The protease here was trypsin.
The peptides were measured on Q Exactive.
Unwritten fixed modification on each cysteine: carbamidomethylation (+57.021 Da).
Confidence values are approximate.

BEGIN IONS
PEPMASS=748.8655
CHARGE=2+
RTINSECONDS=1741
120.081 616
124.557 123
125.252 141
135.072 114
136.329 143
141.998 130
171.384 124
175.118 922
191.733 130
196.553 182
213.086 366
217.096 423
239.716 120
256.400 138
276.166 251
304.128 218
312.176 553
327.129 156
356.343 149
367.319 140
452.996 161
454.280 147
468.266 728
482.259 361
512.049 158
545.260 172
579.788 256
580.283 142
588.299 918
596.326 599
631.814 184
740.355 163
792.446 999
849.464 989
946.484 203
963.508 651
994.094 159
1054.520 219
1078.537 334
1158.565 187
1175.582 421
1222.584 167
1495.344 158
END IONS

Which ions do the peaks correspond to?
175.118: y1; 312.176: y2; 468.266: y4; 596.326: y5; 792.446: y7; 849.464: y8; 963.508: y9; 482.259: y9^2+; 1078.537: y10; 1175.582: y11; 588.299: y11^2+; 631.814: y12^2+; 946.484: y9-NH3; 1158.565: y11-NH3; 579.788: y11-NH3^2+; 217.096: b2-H2O; 304.128: b3-H2O; 740.355: precursor-NH3^2+; 213.086: internal PD; 327.129: internal PDN; 120.081: imm F

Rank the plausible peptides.
  FSSPDNGPVQGVHR, probability 99%